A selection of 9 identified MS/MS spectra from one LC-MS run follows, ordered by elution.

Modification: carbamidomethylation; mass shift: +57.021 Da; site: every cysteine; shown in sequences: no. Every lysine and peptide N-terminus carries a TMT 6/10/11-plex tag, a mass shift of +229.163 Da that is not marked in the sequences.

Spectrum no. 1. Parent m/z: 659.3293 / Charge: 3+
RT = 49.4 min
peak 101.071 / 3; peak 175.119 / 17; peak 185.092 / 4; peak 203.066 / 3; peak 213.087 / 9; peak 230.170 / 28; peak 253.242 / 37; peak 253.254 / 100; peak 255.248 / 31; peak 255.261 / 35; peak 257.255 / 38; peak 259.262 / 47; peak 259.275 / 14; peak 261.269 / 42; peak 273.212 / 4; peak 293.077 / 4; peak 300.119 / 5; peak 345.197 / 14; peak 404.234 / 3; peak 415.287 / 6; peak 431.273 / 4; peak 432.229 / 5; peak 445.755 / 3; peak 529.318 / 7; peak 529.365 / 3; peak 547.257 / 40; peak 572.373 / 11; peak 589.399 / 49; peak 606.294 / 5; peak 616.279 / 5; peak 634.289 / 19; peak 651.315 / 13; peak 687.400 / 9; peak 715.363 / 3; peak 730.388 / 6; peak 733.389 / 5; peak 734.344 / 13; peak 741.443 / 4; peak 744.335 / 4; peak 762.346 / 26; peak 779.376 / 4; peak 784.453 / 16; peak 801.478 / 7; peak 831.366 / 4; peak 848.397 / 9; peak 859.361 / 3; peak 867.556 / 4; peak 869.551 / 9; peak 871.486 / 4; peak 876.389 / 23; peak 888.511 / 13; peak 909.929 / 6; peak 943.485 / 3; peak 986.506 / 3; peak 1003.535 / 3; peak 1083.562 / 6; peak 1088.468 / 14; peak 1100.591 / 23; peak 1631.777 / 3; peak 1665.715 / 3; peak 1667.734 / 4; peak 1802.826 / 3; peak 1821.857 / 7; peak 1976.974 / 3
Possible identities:
1) DSDSQNPDSPDGKR [99%]
Source protein: Coatomer subunit alpha (MGAL_10B085042, A0A8B6EAM9)
Interpreted peaks: y(1) = 175.119, y(3) = 589.399, y(5) = 801.478, y(6) = 888.511, y(7) = 1003.535, y(8) = 1100.591, y(11)++ = 715.363, y(13) = 1631.777, b(1) = 345.197, b(2) = 432.229, b(3) = 547.257, b(4) = 634.289, b(5) = 762.346, b(6) = 876.389, b(8) = 1088.468, y(3)-NH3 = 572.373, y(4)-NH3 = 687.400, y(5)-NH3 = 784.453, y(6)-NH3 = 871.486, y(7)-NH3 = 986.506, y(8)-NH3 = 1083.562, b(4)-H2O = 616.279, b(5)-H2O = 744.335, b(6)-NH3 = 859.361, a(2) = 404.234, a(4) = 606.294, a(6) = 848.397, PDS internal = 300.119, Q immonium = 101.071, intact tag = 230.170

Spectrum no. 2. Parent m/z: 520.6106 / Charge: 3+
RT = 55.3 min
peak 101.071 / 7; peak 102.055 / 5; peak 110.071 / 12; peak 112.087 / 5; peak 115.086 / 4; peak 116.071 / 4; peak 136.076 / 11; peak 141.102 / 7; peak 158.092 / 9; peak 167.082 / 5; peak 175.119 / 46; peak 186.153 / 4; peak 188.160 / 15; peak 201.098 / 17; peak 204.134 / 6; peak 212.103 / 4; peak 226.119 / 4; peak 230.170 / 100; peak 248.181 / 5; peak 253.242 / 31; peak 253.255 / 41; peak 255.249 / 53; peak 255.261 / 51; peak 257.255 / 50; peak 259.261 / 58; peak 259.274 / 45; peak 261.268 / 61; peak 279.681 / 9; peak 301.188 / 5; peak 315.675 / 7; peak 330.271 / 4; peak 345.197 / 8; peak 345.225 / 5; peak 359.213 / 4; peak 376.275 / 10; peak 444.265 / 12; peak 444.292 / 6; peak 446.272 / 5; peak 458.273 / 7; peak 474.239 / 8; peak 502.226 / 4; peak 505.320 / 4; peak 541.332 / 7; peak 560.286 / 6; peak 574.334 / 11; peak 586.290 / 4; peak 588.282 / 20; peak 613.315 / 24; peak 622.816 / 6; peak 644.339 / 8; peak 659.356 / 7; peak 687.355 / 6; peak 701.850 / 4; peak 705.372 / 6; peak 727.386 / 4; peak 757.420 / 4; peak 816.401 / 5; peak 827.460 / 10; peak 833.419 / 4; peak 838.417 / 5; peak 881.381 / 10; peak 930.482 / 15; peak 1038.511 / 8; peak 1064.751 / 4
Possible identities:
1) ERDPQMQGTIR [99%]
Source protein: EF-hand domain-containing protein (MGAL_10B016292, A0A8B6CV37)
Interpreted peaks: y(1) = 175.119, y(4) = 446.272, y(5) = 574.334, y(6) = 705.372, y(8) = 930.482, b(1) = 359.213, b(3)++ = 315.675, b(8)++ = 586.290, y(1)-NH3 = 158.092, y(6)-H2O = 687.355, y(7)-NH3 = 816.401, b(3)-NH3 = 613.315, Q immonium = 101.071, E immonium = 102.055, R-NH3 immonium = 112.087, intact tag = 230.170

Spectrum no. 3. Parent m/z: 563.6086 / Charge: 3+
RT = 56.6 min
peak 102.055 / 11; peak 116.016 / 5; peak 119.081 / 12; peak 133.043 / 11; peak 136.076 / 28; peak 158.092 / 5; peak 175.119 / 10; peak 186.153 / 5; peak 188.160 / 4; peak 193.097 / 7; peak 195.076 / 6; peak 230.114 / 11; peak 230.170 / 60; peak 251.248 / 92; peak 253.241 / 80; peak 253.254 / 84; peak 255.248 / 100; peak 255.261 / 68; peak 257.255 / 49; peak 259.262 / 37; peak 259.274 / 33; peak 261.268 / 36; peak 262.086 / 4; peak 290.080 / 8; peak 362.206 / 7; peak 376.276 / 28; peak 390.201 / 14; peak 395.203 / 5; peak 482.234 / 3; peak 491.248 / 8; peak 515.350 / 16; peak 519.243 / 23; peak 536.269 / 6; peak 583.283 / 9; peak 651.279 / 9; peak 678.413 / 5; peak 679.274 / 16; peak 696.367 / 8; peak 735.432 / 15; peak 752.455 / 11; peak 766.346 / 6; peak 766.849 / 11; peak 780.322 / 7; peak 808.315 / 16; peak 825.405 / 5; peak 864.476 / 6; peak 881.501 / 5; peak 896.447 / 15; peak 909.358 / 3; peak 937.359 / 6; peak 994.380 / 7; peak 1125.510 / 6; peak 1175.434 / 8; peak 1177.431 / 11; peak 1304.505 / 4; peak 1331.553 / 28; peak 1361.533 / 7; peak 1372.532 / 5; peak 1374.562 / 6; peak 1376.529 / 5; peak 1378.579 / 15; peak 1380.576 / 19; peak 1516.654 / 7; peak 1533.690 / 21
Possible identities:
1) CECEEGYRK [99%]
Interpreted peaks: y(1) = 376.276, y(4) = 752.455, y(5) = 881.501, b(1) = 390.201, b(2) = 519.243, b(3) = 679.274, b(4) = 808.315, b(5) = 937.359, b(6) = 994.380, y(2)-NH3 = 515.350, y(3)-NH3 = 678.413, y(4)-NH3 = 735.432, y(5)-NH3 = 864.476, a(1) = 362.206, a(2) = 491.248, a(3) = 651.279, a(4) = 780.322, a(5) = 909.358, E immonium = 102.055, C(cam) immonium = 133.043, Y immonium = 136.076, intact tag = 230.170

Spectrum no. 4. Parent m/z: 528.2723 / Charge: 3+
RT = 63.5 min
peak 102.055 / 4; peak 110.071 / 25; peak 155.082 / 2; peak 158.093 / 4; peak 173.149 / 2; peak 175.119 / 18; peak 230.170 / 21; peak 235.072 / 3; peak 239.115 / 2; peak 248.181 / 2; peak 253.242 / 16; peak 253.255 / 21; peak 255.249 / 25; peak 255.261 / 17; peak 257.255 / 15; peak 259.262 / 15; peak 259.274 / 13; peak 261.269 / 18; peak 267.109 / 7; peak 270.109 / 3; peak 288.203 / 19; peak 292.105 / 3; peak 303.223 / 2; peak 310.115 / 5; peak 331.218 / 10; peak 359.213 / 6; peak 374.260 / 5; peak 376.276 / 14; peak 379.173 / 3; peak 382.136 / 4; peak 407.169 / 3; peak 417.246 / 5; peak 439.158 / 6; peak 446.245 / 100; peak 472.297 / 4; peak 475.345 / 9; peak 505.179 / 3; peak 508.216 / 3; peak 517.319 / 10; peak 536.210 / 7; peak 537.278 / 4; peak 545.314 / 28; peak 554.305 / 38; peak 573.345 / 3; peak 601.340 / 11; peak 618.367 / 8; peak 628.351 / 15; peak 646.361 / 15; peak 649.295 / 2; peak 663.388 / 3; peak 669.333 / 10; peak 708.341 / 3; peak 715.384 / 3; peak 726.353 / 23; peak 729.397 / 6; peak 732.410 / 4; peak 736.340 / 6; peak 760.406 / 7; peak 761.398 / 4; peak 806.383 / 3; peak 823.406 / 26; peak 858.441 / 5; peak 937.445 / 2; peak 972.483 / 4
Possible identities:
1) TDVTNPGDHEIR [99%]
Source protein: Small ribosomal subunit protein mS29 (MGAL_10B026327, A0A8B6FYB5)
Interpreted peaks: y(1) = 175.119, y(2) = 288.203, y(3) = 417.246, y(4) = 554.305, y(5) = 669.333, y(6) = 726.353, y(7) = 823.406, y(8) = 937.445, b(1) = 331.218, b(2) = 446.245, b(3) = 545.314, b(4) = 646.361, b(5) = 760.406, y(1)-NH3 = 158.093, y(4)-NH3 = 537.278, y(6)-H2O = 708.341, y(7)-NH3 = 806.383, b(4)-H2O = 628.351, a(1) = 303.223, a(3) = 517.319, a(4) = 618.367, a(5) = 732.410, PG internal = 155.082, HE-CO internal = 239.115, HE internal = 267.109, PGD internal = 270.109, GDH internal = 310.115, DHE internal = 382.136, PGDH internal = 407.169, GDHE internal = 439.158, PGDHE internal = 536.210, PGDHEI internal = 649.295, E immonium = 102.055, H immonium = 110.071, intact tag = 230.170

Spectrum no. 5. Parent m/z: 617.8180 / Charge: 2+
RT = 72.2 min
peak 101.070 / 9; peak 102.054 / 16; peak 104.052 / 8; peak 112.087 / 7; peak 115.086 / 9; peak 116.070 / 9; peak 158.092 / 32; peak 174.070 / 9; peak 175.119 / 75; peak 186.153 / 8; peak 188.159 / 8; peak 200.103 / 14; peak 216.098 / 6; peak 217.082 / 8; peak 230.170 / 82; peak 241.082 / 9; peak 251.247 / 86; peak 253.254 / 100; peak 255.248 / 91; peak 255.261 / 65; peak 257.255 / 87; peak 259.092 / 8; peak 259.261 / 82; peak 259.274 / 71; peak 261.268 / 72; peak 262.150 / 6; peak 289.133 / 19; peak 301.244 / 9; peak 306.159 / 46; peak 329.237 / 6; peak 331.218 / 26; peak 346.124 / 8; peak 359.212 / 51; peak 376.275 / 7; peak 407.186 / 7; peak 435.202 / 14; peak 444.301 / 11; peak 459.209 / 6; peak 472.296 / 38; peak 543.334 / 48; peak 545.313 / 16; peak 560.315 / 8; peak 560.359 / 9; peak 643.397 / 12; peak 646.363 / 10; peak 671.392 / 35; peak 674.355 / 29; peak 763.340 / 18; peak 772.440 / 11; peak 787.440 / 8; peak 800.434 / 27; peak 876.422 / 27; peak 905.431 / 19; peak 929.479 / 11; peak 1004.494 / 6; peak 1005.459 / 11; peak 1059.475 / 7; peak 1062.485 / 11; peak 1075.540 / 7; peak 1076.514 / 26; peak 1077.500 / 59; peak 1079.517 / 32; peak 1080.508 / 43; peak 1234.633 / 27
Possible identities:
1) EIAQEEMR [99%]
Source protein: acid phosphatase (MGAL_10B093850, A0A8B6HBX2)
Interpreted peaks: y(1) = 175.119, y(2) = 306.159, y(3) = 435.202, y(6) = 763.340, y(7) = 876.422, b(1) = 359.212, b(2) = 472.296, b(3) = 543.334, b(4) = 671.392, b(5) = 800.434, b(6) = 929.479, y(1)-NH3 = 158.092, y(2)-NH3 = 289.133, a(1) = 331.218, a(2) = 444.301, a(4) = 643.397, a(5) = 772.440, prec = 1234.633, Q immonium = 101.070, E immonium = 102.054, M immonium = 104.052, R-NH3 immonium = 112.087, intact tag = 230.170

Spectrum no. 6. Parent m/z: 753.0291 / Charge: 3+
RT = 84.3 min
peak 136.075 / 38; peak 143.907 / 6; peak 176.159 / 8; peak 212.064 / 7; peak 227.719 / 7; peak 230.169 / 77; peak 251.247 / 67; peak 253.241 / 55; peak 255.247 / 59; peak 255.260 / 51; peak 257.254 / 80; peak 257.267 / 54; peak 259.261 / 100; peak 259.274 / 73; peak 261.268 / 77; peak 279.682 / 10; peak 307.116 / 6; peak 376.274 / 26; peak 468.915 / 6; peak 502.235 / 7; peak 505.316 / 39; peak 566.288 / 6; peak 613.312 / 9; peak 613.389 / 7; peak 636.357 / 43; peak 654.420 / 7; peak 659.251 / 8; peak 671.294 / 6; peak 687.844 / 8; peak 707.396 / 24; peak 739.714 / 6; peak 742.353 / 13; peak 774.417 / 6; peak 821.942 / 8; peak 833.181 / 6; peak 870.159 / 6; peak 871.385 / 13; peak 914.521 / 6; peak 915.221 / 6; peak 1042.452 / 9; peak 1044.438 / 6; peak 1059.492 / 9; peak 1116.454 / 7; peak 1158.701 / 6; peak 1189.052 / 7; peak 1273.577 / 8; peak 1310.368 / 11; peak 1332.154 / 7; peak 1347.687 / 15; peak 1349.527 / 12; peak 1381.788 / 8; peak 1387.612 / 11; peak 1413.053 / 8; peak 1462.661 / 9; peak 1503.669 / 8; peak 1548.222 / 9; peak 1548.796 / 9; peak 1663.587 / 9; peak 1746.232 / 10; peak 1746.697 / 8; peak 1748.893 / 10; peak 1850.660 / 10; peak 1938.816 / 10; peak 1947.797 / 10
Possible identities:
1) ERDEENGVDNYAMEK [99%]
Source protein: SSD domain-containing protein (MGAL_10B044442, A0A8B6GL49)
Interpreted peaks: y(1) = 376.274, y(2) = 505.316, y(3) = 636.357, y(4) = 707.396, b(7) = 1059.492, b(9) = 1273.577, b(10) = 1387.612, b(3)-NH3 = 613.312, b(4)-NH3 = 742.353, b(5)-NH3 = 871.385, b(7)-NH3 = 1042.452, Y immonium = 136.075, intact tag = 230.169

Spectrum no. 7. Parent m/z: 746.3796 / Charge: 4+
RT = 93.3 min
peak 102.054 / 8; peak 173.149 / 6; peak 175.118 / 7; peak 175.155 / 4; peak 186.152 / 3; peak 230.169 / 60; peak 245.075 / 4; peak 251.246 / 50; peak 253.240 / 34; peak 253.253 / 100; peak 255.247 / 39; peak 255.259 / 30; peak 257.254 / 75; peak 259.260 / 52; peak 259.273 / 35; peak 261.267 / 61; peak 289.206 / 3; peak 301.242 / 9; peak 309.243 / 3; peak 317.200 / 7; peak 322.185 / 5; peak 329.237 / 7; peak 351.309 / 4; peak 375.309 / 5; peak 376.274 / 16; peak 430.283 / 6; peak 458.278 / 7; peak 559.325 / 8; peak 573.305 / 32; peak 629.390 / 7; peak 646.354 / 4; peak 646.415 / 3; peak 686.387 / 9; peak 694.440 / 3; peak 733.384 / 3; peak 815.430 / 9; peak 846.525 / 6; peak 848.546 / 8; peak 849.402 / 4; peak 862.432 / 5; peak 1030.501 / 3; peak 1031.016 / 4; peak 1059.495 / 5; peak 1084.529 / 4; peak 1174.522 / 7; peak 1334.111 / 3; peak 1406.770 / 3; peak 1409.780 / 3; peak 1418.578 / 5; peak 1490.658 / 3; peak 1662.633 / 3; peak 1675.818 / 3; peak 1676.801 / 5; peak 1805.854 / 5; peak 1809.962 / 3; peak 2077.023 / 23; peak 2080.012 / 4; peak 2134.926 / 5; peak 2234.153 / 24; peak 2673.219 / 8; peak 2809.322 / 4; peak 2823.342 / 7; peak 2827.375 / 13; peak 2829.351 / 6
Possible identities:
1) VEDLEEDDEDEDKDKDK [90%]
Interpreted peaks: y(1) = 376.274, y(3) = 848.546, y(12)++ = 1084.529, b(1) = 329.237, b(2) = 458.278, b(3) = 573.305, b(4) = 686.387, b(5) = 815.430, b(7) = 1059.495, b(8) = 1174.522, b(10) = 1418.578, b(14) = 2134.926, a(1) = 301.242, a(2) = 430.283, E immonium = 102.054, intact tag = 230.169

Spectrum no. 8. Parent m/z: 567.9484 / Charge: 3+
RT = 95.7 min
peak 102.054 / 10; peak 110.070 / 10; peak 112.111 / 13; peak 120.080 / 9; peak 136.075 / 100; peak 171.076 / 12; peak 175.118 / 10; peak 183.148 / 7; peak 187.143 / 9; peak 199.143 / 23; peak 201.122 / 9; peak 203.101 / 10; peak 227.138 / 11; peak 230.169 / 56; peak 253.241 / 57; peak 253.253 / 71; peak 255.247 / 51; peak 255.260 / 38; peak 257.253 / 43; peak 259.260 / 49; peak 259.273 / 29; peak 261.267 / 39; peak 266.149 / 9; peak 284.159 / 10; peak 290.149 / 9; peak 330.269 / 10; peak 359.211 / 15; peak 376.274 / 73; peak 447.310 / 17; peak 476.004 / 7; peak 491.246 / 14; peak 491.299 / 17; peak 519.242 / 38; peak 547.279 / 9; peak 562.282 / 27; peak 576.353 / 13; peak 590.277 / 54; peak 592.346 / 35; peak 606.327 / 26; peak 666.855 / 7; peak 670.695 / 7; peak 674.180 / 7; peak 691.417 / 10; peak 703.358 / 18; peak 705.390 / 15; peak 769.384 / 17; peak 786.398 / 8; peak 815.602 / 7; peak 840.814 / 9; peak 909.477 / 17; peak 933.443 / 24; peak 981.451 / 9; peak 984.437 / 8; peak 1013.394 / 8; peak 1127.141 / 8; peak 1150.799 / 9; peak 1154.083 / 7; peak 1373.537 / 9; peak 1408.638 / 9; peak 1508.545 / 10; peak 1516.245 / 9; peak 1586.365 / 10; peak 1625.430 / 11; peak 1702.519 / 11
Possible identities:
1) ECAITEYDDK [99%]
Source protein: Uncharacterized protein (MGAL_10B048533, A0A8B6GGM7)
Interpreted peaks: y(1) = 376.274, y(2) = 491.299, y(3) = 606.327, y(4) = 769.384, b(1) = 359.211, b(2) = 519.242, b(3) = 590.277, b(4) = 703.358, b(6) = 933.443, y(6)-H2O = 981.451, b(5)-H2O = 786.398, a(2) = 491.246, prec-NH3+++ = 562.282, E immonium = 102.054, Y immonium = 136.075, intact tag = 230.169

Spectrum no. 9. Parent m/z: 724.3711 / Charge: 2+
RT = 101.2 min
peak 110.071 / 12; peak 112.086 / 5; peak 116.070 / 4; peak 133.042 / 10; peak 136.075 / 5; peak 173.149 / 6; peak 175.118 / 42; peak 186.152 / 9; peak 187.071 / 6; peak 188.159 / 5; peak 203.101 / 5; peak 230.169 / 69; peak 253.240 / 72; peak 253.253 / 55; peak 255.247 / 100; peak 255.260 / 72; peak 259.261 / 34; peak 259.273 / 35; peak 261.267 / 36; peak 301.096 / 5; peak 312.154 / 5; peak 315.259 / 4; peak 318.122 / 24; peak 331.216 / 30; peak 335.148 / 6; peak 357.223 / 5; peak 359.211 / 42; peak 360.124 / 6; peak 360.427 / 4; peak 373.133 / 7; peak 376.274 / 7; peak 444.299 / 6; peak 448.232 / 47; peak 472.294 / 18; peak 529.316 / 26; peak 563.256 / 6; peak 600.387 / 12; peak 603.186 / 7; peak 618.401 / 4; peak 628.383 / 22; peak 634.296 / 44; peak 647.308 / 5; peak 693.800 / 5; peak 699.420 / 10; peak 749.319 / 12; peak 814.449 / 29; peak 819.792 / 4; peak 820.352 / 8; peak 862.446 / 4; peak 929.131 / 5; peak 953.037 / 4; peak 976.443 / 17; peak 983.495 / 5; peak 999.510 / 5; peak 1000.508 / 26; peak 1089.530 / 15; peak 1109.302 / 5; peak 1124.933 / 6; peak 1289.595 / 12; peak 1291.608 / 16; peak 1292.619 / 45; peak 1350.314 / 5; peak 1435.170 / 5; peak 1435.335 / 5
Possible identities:
1) EIGVADADLCR [99%]
Source protein: mTERF domain-containing protein, mitochondrial (MGAL_10B094047, A0A8B6FZQ0)
Interpreted peaks: y(1) = 175.118, y(2) = 335.148, y(3) = 448.232, y(4) = 563.256, y(5) = 634.296, y(6) = 749.319, y(7) = 820.352, y(9) = 976.443, y(10) = 1089.530, b(1) = 359.211, b(2) = 472.294, b(3) = 529.316, b(4) = 628.383, b(5) = 699.420, b(6) = 814.449, b(8) = 1000.508, y(2)-NH3 = 318.122, a(1) = 331.216, a(2) = 444.299, a(4) = 600.387, ADAD internal = 373.133, R-NH3 immonium = 112.086, C(cam) immonium = 133.042, intact tag = 230.169

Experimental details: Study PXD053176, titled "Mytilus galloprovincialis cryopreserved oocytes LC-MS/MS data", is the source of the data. In terms of species, the sample is from Mytilus galloprovincialis. Conditions of this sample: material: oocytes; multiplexed conditions: seawater control, DMSO 1.5 M, ethylene glycol 1.5 M, each cryoprotectant with flash freezing or monitored slow freezing; fraction: 1. Enzyme: trypsin. The experiment used LTQ Orbitrap Elite as its mass spectrometer.